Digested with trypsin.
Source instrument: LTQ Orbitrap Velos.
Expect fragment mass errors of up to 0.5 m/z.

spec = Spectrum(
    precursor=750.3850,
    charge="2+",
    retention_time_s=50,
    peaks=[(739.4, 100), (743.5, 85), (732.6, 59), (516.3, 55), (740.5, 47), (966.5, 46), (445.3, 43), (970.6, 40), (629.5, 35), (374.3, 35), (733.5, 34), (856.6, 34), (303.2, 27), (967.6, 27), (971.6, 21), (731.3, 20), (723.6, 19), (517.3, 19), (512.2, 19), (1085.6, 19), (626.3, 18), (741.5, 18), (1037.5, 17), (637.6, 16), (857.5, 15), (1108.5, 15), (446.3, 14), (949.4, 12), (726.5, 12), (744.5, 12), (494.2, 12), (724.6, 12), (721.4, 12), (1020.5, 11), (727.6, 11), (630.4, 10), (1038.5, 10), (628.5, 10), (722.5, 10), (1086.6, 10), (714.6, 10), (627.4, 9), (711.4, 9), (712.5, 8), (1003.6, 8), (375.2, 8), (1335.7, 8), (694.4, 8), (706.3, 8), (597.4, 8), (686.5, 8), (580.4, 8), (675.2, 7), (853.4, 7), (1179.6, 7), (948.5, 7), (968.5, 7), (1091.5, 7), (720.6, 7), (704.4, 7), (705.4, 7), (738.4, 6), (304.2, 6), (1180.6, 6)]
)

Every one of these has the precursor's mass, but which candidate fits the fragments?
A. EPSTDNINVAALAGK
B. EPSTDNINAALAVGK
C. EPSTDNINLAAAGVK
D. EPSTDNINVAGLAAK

EPSTDNINLAAAGVK, candidate C. Matched b and y fragment ions: 6 for A, 8 for B, 10 for C and 6 for D.

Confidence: 0.99
Fragment assignments: y3 303.2, y4 374.3, y5 445.3, y6 516.3, y7 629.5, y8 743.5, y9 856.6, y10 970.6, y11 1085.6, y13^2 637.6, y8-17 726.5, y13-18^2 628.5, b5-18 512.2, b6-18 626.3, b7-18 739.4, b8-18 853.4, b9-18 966.5, b10-18 1037.5, b11-18 1108.5, b12-18 1179.6, b14-18 1335.7, y4+i 375.2, y5+i 446.3, y6+i 517.3, b6-18+i 627.4, y7+i 630.4, b7-18+i 740.5, y8+i 744.5, y9+i 857.5, b9-18+i 967.6, y10+i 971.6, y11+i 1086.6